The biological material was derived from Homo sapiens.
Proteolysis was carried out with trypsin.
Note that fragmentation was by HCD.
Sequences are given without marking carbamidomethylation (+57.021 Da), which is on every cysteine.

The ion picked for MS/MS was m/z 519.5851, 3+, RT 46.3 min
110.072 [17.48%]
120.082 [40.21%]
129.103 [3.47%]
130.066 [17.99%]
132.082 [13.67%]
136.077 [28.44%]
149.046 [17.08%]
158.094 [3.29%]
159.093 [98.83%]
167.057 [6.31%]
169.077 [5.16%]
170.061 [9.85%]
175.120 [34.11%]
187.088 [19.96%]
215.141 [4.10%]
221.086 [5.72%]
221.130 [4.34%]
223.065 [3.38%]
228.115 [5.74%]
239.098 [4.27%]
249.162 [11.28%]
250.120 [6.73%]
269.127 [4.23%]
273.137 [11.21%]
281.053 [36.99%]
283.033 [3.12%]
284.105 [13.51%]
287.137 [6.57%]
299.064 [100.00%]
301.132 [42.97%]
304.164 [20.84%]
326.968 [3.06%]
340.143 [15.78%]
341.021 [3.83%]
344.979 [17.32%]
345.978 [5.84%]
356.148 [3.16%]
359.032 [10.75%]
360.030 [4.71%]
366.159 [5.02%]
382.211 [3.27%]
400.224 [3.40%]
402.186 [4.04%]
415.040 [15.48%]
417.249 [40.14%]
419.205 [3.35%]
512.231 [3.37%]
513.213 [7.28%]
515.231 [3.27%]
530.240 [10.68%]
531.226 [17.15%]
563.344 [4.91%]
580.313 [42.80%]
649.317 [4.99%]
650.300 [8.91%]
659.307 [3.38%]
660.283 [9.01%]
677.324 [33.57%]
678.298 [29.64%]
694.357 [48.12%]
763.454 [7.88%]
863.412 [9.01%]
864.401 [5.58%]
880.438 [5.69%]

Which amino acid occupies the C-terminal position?
R, arginine.

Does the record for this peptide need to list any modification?
None.

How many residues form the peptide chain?
The peptide is 11 residues long.

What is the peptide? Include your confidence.
HYTQFWNYLER 0.99

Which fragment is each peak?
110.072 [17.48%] imm H
120.082 [40.21%] imm F
129.103 [3.47%] ?
130.066 [17.99%] ?
132.082 [13.67%] ?
136.077 [28.44%] imm Y
149.046 [17.08%] ?
158.094 [3.29%] y1-NH3
159.093 [98.83%] imm W
167.057 [6.31%] ?
169.077 [5.16%] ?
170.061 [9.85%] ?
175.120 [34.11%] y1
187.088 [19.96%] ?
215.141 [4.10%] ?
221.086 [5.72%] ?
221.130 [4.34%] ?
223.065 [3.38%] ?
228.115 [5.74%] ?
239.098 [4.27%] ?
249.162 [11.28%] ?
250.120 [6.73%] ?
269.127 [4.23%] ?
273.137 [11.21%] a2
281.053 [36.99%] ?
283.033 [3.12%] ?
284.105 [13.51%] ?
287.137 [6.57%] y2-NH3
299.064 [100.00%] ?
301.132 [42.97%] b2
304.164 [20.84%] y2
326.968 [3.06%] ?
340.143 [15.78%] ?
341.021 [3.83%] ?
344.979 [17.32%] ?
345.978 [5.84%] ?
356.148 [3.16%] ?
359.032 [10.75%] ?
360.030 [4.71%] ?
366.159 [5.02%] ?
382.211 [3.27%] ?
400.224 [3.40%] y3-NH3
402.186 [4.04%] ?
415.040 [15.48%] ?
417.249 [40.14%] y3
419.205 [3.35%] ?
512.231 [3.37%] b4-H2O
513.213 [7.28%] b4-NH3
515.231 [3.27%] ?
530.240 [10.68%] b4
531.226 [17.15%] ?
563.344 [4.91%] ?
580.313 [42.80%] y4
649.317 [4.99%] ?
650.300 [8.91%] ?
659.307 [3.38%] ?
660.283 [9.01%] b5-NH3
677.324 [33.57%] y5-NH3
678.298 [29.64%] ?
694.357 [48.12%] y5
763.454 [7.88%] ?
863.412 [9.01%] y6-NH3
864.401 [5.58%] ?
880.438 [5.69%] y6

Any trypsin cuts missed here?
No, none.

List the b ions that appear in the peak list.
b2 and b4.